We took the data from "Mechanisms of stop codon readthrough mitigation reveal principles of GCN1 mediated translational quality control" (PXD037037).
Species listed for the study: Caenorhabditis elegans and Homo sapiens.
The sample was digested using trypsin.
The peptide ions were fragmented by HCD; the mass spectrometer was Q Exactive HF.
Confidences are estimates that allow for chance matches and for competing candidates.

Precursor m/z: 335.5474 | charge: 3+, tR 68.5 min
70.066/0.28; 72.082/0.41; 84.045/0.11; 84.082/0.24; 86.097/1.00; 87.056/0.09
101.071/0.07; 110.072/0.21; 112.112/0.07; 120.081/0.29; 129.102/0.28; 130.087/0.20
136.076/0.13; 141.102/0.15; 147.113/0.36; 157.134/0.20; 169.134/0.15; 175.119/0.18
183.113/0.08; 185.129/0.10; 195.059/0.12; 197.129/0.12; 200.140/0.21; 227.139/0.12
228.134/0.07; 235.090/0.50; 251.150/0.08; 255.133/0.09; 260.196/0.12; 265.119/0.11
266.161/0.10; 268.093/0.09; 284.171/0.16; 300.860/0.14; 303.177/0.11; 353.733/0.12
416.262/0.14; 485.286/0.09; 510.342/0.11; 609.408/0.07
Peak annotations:
  86.10 L/I immonium
  72.08 V immonium
  147.11 y1
  129.10 y1-H2O
  70.07 P immonium
  84.08 K-NH3 immonium
  110.07 H immonium
  200.14 a2
  157.13 int. IA-CO
  130.09 y1-NH3
  284.17 y2
  169.13 int. PV-CO
  353.73 y6^2
  197.13 int. PV
  510.34 y4
  266.16 y2-H2O
  185.13 int. IA
  87.06 a1
  251.15 int. IH
  609.41 y5
  228.13 b2
Match: NIAPVLIHK, probability 99%
PTMs: none
Elemental formula: C47H81N13O11
Intensity explained: 63%
Backbone bonds with an ion: 6 of 8
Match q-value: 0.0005
Source protein: Caveolin-2 (cav-2, Q18879)
Location: 200-208
Order not shown by the fragments: N1-I2